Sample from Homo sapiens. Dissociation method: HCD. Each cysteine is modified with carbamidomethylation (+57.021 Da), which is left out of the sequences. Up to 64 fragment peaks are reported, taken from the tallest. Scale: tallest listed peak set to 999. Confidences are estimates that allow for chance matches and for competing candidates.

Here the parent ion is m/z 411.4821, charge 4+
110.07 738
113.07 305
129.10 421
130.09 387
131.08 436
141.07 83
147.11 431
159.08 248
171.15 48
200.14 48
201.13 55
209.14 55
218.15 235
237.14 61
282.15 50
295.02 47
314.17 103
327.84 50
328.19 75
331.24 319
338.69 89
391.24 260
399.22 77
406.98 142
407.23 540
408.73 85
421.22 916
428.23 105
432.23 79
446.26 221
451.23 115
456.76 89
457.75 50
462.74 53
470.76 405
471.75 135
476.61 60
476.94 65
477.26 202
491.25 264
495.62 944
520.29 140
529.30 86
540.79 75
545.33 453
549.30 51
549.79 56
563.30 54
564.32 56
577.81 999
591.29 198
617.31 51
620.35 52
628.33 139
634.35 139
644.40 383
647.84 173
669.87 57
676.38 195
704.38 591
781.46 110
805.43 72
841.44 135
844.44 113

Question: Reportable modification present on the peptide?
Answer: Negative.

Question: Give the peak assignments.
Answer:
imm H: 110.07
y1-H2O: 129.10
y1-NH3: 130.09
a2: 131.08
b2-H2O: 141.07
y1: 147.11
b2: 159.08
y2-H2O: 200.14
y2-NH3: 201.13
internal HV-CO: 209.14
y2: 218.15
internal HV: 237.14
internal VVD: 314.17
internal VDL: 328.19
y3: 331.24
y7(2+): 391.24
precursor-H2O(4+): 406.98
precursor-NH3(4+): 407.23
internal GVRD: 428.23
y4: 446.26
internal HVVD: 451.23
y12(3+): 476.61
y12(3+) M+1: 476.94
b9-H2O(2+): 491.25
y13(3+): 495.62
b10-H2O(2+): 540.79
y5: 545.33
b10(2+): 549.79
y6: 644.40
b12-H2O(2+): 647.84
b13-H2O(2+): 704.38
y7: 781.46
b8-H2O: 844.44

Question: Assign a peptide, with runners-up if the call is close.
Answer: {"GTGVRDYIHVVDLAK": "99%"}